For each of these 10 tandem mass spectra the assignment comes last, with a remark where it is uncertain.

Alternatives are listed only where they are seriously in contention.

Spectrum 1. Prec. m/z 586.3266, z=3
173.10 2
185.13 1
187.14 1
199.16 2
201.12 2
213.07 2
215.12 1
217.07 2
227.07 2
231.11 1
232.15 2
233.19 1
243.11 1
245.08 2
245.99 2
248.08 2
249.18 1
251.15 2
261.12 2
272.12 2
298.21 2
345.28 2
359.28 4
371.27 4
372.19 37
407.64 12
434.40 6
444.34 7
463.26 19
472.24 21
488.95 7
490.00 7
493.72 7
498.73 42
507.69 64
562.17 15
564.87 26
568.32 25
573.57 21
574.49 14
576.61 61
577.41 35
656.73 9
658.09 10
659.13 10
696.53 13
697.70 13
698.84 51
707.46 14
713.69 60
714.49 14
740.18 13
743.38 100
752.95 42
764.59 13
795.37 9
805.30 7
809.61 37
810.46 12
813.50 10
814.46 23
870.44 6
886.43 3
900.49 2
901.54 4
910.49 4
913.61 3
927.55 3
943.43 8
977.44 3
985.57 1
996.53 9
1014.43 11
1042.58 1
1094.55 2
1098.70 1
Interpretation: IHFPLATYAPVISAEK, 75%; else something unlisted, 25%
Fragment assignments: 248.08 b4++; 251.15 b2; 372.19 y7++; 407.64 y8++; 434.40 y4; 463.26 b8-H2O++; 472.24 b8++; 498.73 b9-H2O++; 507.69 b9++; 743.38 y7; 813.50 y15-H2O++; 814.46 y8; 943.43 b8; 977.44 y9; 996.53 b9-H2O; 1014.43 b9

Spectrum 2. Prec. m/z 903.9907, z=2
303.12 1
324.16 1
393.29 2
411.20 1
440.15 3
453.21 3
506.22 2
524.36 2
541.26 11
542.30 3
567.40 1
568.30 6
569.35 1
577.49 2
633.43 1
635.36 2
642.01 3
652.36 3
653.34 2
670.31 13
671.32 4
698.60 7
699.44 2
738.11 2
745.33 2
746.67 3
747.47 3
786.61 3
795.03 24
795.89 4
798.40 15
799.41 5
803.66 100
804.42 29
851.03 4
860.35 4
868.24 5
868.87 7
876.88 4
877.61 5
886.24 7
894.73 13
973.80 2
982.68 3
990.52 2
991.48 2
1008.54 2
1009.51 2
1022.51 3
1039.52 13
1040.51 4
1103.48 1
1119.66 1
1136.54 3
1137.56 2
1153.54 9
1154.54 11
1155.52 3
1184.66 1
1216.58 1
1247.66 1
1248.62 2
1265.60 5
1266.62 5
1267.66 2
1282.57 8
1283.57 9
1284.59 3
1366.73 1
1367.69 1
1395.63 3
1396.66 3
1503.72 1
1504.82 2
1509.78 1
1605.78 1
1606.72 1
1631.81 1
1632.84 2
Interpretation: SLPLLEN(deam)QIKETHQR, 55%; else SLPLLENQ(deam)IKETHQR, 5%; else something unlisted, 40%
Fragment assignments (top candidate): 303.12 y2; 393.29 b4-H2O; 440.15 y3; 506.22 b5-H2O; 541.26 y4; 542.30 y4 13C; 635.36 b6-H2O; 652.36 y5-H2O; 670.31 y5; 671.32 y5 13C; 795.03 y13-H2O++; 798.40 y6; 799.41 y6 13C; 803.66 y13++; 860.35 y14++; 894.73 precursor-H2O++; 991.48 b9-H2O; 1009.51 b9; 1022.51 y8-NH3; 1039.52 y8; 1040.51 y8 13C; 1136.54 y9-H2O; 1154.54 y9; 1155.52 y9 13C; 1248.62 b11-H2O; 1265.60 y10-H2O; 1283.57 y10; 1284.59 y10 13C; 1367.69 b12; 1632.84 b14

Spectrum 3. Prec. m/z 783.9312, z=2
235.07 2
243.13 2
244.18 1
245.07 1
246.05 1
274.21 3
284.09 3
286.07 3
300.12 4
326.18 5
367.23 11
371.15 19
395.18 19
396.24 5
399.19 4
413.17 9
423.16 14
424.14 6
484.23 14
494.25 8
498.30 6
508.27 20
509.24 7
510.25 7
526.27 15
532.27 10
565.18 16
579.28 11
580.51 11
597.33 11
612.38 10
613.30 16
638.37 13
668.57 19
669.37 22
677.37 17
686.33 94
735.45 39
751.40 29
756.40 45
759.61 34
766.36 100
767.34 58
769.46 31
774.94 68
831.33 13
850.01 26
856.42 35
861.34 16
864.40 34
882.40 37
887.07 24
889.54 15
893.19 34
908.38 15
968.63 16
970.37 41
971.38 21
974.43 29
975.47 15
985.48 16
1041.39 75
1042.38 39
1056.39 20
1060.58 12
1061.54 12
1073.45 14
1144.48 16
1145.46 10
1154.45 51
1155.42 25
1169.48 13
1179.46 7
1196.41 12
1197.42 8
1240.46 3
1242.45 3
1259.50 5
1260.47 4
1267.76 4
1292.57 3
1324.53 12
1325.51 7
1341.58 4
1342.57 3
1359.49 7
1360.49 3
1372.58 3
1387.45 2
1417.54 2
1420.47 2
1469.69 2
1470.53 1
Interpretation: EIGLLADEIEIYGK(+4), 99%
Fragment assignments: 243.13 b2; 300.12 b3; 371.15 y3; 395.18 b4-H2O; 396.24 b4-H2O 13C; 413.17 b4; 484.23 y4; 498.30 a5; 508.27 b5-H2O; 509.24 b5-H2O 13C; 526.27 b5; 579.28 b6-H2O; 597.33 b6; 613.30 y5; 774.94 precursor-H2O++; 970.37 y8; 971.38 y8 13C; 1041.39 y9; 1042.38 y9 13C; 1154.45 y10; 1155.42 y10 13C; 1179.46 b11-NH3; 1196.41 b11; 1197.42 b11 13C; 1267.76 y11; 1324.53 y12; 1325.51 y12 13C; 1341.58 b12-H2O; 1342.57 b12-H2O 13C; 1359.49 b12; 1360.49 b12 13C

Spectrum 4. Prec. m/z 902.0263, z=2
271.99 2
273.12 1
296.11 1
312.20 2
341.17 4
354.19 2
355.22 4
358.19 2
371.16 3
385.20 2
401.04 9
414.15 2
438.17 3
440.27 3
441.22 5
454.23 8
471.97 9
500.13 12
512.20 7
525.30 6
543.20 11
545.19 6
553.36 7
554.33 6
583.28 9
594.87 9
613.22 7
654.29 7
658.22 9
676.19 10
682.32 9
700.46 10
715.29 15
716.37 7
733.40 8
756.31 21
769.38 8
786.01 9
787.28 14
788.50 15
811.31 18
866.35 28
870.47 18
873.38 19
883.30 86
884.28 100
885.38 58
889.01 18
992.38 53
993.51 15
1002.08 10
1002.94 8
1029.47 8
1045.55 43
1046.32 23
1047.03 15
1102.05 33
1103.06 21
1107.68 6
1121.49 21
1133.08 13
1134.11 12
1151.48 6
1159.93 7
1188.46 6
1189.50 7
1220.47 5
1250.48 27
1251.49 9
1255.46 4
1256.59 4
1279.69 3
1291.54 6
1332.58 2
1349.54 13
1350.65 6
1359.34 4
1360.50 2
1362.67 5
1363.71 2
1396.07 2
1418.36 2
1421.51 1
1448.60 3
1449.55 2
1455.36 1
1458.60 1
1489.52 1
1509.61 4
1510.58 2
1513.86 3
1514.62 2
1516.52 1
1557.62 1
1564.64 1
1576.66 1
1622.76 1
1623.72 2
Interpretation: LLQVVEEPQALAAFLR(+6), 99%
Fragment assignments: 441.22 y3; 454.23 b4; 512.20 y4; 525.30 a5; 583.28 y5; 654.29 a6; 682.32 b6; 811.31 b7; 992.38 y9; 993.51 y9 13C; 1121.49 y10; 1220.47 b11; 1250.48 y11; 1251.49 y11 13C; 1291.54 b12; 1332.58 y12-NH3; 1349.54 y12; 1350.65 y12 13C; 1362.67 b13; 1363.71 b13 13C; 1448.60 y13; 1449.55 y13 13C; 1509.61 b14; 1510.58 b14 13C; 1622.76 b15

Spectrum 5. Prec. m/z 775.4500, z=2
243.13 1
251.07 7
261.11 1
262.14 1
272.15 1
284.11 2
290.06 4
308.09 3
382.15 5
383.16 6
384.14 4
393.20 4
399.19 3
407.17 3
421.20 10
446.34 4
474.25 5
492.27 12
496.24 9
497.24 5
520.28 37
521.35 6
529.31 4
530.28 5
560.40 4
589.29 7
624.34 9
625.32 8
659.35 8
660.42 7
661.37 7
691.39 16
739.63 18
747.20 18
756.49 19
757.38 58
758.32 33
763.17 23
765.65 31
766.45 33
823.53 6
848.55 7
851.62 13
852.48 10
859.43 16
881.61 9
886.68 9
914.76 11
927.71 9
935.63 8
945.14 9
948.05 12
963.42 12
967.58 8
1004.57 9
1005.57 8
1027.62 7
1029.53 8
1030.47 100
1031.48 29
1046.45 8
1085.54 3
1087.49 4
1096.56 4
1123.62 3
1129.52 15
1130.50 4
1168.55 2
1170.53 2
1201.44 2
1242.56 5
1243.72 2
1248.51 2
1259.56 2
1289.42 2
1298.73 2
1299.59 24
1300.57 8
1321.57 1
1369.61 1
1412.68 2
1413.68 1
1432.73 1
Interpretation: HLGLVPLEPGGWLR(+6), 99%
Fragment assignments: 251.07 b2; 290.06 b3-H2O; 308.09 b3; 393.20 a4; 421.20 b4; 492.27 a5; 520.28 b5; 521.35 b5 13C; 589.29 a6; 691.39 y6; 766.45 precursor-H2O++; 859.43 b8; 1030.47 y9; 1031.48 y9 13C; 1129.52 y10; 1130.50 y10 13C; 1242.56 y11; 1243.72 y11 13C; 1299.59 y12; 1300.57 y12 13C; 1369.61 b13; 1412.68 y13; 1413.68 y13 13C

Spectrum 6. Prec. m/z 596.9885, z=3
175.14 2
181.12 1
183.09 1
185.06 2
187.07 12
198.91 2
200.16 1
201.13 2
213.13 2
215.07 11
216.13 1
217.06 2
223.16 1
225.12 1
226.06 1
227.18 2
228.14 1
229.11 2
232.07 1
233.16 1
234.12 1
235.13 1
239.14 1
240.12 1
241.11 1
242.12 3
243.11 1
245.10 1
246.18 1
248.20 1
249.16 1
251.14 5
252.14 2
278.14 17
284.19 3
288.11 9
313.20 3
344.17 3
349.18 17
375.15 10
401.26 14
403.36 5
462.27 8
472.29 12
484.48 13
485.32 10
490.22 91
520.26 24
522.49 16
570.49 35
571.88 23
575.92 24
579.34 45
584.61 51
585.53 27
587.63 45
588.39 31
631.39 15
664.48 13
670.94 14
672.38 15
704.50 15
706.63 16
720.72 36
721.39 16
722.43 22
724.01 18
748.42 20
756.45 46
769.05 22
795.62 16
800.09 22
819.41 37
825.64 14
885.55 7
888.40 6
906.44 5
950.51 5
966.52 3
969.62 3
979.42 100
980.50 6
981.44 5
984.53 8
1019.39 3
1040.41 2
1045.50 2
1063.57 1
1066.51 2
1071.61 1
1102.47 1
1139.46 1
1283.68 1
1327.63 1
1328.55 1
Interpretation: DLDQASLAAVSQQLAPR(+6), 80%; else something unlisted, 20%
Fragment assignments: 175.14 y3++; 229.11 b2; 278.14 y2; 344.17 b3; 349.18 y3; 403.36 y7++; 462.27 y4; 472.29 b4; 664.48 b13++; 720.72 b14++; 756.45 b15++; 885.55 b9; 966.52 b10-H2O; 984.53 b10

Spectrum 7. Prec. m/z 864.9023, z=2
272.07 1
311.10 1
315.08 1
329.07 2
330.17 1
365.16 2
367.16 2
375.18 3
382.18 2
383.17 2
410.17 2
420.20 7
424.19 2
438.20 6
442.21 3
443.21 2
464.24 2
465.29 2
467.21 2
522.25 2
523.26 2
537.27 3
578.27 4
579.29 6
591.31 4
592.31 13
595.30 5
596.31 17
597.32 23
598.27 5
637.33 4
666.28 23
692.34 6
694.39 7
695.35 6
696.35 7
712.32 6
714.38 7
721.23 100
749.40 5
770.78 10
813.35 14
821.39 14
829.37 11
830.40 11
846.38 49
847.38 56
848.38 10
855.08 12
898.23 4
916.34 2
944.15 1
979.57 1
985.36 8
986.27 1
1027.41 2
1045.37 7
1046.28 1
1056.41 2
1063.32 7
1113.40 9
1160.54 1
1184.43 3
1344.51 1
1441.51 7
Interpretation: TSVPC(cam)AGATAFPADSDR(+6), 99%
Fragment assignments: 365.16 y3-H2O; 383.17 y3; 666.28 y6; 721.23 y14++; 770.78 y15++; 813.35 y7; 898.23 b10-H2O; 916.34 b10; 985.36 y9; 986.27 y9 13C; 1045.37 b11-H2O; 1046.28 b11-H2O 13C; 1056.41 y10; 1063.32 b11; 1113.40 y11; 1160.54 b12; 1184.43 y12; 1441.51 y14

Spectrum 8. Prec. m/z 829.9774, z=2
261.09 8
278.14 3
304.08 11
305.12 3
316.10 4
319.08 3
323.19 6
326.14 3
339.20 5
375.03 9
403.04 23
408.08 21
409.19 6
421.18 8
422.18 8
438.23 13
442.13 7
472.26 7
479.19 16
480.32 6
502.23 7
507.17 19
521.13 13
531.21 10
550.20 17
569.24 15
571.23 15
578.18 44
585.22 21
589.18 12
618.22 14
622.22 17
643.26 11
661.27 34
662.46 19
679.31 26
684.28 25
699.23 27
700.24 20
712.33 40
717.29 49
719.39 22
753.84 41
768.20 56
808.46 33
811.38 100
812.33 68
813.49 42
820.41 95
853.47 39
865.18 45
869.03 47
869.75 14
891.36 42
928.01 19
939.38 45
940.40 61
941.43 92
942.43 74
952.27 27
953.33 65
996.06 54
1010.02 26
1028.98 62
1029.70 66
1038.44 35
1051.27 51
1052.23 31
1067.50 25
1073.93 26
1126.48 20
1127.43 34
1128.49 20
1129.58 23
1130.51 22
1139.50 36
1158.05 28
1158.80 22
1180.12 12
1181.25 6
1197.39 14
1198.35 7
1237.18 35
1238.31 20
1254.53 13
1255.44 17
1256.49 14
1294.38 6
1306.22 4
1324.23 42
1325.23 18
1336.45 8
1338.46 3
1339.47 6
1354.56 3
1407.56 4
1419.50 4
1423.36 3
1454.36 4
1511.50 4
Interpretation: GVFVQSVLPYFVATK(+4), 99%
Fragment assignments: 304.08 b3; 323.19 y3; 375.03 a4; 403.04 b4; 422.18 y4; 521.13 y9++; 531.21 b5; 569.24 y5; 618.22 b6; 699.23 b7-H2O; 717.29 b7; 942.43 y8; 1336.45 b12; 1407.56 b13

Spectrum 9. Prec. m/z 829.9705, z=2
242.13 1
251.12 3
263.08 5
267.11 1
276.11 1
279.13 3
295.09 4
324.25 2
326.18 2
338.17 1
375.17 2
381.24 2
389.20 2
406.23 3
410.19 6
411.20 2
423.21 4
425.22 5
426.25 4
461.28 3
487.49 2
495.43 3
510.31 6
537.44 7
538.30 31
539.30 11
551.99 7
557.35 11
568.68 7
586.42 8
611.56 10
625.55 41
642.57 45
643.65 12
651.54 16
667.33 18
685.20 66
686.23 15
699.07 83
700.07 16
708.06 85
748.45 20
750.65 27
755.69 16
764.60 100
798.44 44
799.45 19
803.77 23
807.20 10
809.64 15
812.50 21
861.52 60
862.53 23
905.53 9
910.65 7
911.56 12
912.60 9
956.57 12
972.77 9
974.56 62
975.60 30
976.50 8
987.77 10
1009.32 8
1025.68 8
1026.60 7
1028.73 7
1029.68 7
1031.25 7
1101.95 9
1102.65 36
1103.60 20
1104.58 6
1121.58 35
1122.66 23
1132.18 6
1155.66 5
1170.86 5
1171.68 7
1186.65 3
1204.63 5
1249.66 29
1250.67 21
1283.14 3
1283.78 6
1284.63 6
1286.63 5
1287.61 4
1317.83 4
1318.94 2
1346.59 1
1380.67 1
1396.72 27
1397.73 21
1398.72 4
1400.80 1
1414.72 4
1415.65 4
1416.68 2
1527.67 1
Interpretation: ISSHIPLIIQFFML, 99%
Fragment assignments: 263.08 y2; 410.19 y3; 411.20 y3 13C; 425.22 b4; 510.31 a5; 538.30 b5; 539.30 b5 13C; 557.35 y4; 625.55 b11++; 667.33 y5-H2O; 685.20 y5; 686.23 y5 13C; 699.07 b12++; 748.45 b7; 764.60 b13++ or y13-H2O++; 798.44 y6; 799.45 y6 13C; 861.52 b8; 862.53 b8 13C; 911.56 y7; 912.60 y7 13C; 956.57 b9-H2O; 974.56 b9; 975.60 b9 13C; 1102.65 b10; 1103.60 b10 13C; 1121.58 y9; 1122.66 y9 13C; 1249.66 b11; 1250.67 b11 13C; 1396.72 b12; 1397.73 b12 13C

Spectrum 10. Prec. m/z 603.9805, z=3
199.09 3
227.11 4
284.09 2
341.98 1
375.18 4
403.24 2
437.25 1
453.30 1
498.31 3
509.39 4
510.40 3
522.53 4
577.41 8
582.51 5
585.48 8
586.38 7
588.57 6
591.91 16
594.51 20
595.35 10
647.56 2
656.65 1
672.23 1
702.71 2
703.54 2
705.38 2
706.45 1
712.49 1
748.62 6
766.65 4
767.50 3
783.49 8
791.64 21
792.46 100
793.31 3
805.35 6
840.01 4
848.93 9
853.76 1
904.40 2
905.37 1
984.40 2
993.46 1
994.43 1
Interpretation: ILSSDDYGK(+4)DLTSVMR(+6), 90%
Fragment assignments: 199.09 a2; 227.11 b2; 705.38 y12++; 783.49 y14-H2O++; 792.46 y14++; 840.01 y15-H2O++; 848.93 y15++

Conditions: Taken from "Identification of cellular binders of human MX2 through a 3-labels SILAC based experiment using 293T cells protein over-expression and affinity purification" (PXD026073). The origin of the sample is Homo sapiens. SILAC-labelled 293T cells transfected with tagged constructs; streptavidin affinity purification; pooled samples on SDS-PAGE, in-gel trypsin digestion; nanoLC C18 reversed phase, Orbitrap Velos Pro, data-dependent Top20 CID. Enzyme used for proteolysis: trypsin. Instrument = LTQ Orbitrap Velos. The fragment scans are low resolution (about ±0.5 m/z).